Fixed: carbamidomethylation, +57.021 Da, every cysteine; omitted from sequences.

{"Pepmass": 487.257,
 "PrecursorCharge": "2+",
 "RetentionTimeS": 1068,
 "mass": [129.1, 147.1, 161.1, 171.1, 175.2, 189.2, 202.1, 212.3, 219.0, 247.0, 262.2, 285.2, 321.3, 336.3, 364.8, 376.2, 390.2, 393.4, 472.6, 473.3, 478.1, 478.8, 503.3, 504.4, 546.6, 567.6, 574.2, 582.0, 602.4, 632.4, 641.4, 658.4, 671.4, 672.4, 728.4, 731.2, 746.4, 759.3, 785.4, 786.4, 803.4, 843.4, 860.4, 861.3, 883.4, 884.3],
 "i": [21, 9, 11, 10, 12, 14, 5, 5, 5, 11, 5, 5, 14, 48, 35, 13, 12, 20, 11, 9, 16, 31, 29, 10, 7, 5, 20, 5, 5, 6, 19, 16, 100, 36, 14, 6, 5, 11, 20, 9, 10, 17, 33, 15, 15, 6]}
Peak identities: 175.2 y1, 262.2 y2, 390.2 y3, 503.3 y4, 574.2 y5, 671.4 y6, 336.3 y6^2, 785.4 y7, 393.4 y7^2, 189.2 b2, 171.1 b2-18, 285.2 b3-18, 161.1 a2, 478.1 p-18^2, 504.4 y4 13C, 672.4 y6 13C, 786.4 y7 13C
First choice: TSNPALQSR
Certainty: 99%
Monoisotopic mass: 972.4989 Da
Matched intensity: 51%
Bonds covered: 7 of 8
Protein's organism: Mus musculus
Residues the ladder does not order: T1-S2

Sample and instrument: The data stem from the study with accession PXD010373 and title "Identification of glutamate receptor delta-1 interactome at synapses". Derived from Mus musculus. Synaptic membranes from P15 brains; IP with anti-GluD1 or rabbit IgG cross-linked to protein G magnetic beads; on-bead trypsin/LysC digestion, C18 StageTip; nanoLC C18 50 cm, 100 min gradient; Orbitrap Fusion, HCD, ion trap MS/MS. Recorded for this sample: strain: Swiss; material: brain synaptic membrane fraction; time: postnatal day 15; extract: immunoprecipitation, on-bead tryptic digest. The peptides result from digestion with trypsin. Measured on Orbitrap Fusion Lumos (HCD). The fragment scans are low resolution (about ±0.5 m/z).